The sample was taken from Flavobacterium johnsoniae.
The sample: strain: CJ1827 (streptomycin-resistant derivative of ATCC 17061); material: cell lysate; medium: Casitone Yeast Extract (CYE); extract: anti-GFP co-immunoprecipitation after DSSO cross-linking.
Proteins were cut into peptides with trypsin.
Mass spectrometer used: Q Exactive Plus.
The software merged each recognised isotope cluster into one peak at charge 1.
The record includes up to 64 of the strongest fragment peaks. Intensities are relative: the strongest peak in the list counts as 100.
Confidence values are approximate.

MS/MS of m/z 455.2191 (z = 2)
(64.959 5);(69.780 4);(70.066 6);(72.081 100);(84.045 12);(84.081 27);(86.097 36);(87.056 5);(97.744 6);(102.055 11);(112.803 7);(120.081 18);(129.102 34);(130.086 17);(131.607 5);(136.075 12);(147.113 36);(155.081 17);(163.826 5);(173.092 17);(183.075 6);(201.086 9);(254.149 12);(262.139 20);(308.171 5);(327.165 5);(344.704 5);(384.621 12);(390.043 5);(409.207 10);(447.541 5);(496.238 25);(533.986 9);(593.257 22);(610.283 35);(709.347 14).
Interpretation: EAVNSFDK
Posterior probability: 99%
Other possibilities: nothing close
Modifications: none | Calculated monoisotopic mass: 908.4240 Da | Error: -0.3 ppm | Bonds covered: 6 of 7 | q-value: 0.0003 | Taxon: Flavobacterium johnsoniae | Neutral mass: 908.424 Da | Residues the ladder does not order: E1-A2
Fragment matches:
(64.959 5) none;(69.780 4) none;(70.066 6) none;(72.081 100) imm(V);(84.045 12) imm(E-H2O);(84.081 27) imm(K-NH3);(86.097 36) none;(87.056 5) imm(N);(97.744 6) none;(102.055 11) a1;(112.803 7) none;(120.081 18) imm(F);(129.102 34) y1-H2O;(130.086 17) y1-NH3;(131.607 5) none;(136.075 12) none;(147.113 36) y1;(155.081 17) none;(163.826 5) none;(173.092 17) a2;(183.075 6) b2-H2O;(201.086 9) b2;(254.149 12) none;(262.139 20) y2;(308.171 5) none;(327.165 5) none;(344.704 5) none;(384.621 12) none;(390.043 5) none;(409.207 10) y3;(447.541 5) none;(496.238 25) y4;(533.986 9) none;(593.257 22) y5-NH3;(610.283 35) y5;(709.347 14) y6.